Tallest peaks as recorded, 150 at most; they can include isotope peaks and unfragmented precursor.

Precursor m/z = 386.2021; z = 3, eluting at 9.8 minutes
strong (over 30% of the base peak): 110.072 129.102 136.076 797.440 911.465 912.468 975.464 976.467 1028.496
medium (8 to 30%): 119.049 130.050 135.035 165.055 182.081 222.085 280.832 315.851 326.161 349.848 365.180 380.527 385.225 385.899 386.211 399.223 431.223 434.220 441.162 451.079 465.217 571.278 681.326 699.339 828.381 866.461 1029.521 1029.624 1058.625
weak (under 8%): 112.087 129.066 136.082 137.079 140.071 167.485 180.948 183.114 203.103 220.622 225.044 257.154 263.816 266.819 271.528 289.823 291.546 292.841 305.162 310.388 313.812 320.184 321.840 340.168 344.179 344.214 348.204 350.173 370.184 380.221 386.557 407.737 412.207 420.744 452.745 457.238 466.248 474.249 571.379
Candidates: {"KVTEQHRQM": "very high"}
PTMs: none; Elemental formula: C47H81N17O15S; Monoisotopic mass: 1155.5819 Da; Precursor mass error: +2.2 ppm; Share of listed intensity explained: 15%; Bond coverage: 6 of 8; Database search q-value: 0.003; From protein: Insulin-like growth factor-binding protein 2 (IGFBP2, P18065); Residues: 194-202; Precursor neutral mass: 1155.584 Da; Order not fixed by the main ion series: R7-M9
Assignments: immonium H 110.072, immonium R-NH3 112.087, y(5)++ 350.173, parent-NH3+++ 380.527, y(3) 434.220, y(7)++ 465.217, y(4) 571.278, y(5) 699.339, y(6) 828.381, y(8) 1028.496

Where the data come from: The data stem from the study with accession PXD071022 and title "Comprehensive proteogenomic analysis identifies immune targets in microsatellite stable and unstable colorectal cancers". Taxon: Homo sapiens. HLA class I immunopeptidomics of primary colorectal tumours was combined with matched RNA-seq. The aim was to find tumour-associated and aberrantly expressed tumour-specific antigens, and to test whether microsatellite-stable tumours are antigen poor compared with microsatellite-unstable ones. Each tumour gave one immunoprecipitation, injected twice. Sample details: material: primary tumor tissue (colon); clinical group: colorectal adenocarcinoma; extract: HLA class I peptides (W6/32 immunoprecipitation). These peptides were analyzed without prior protease digestion. The mass spectrometer was Orbitrap Ascend.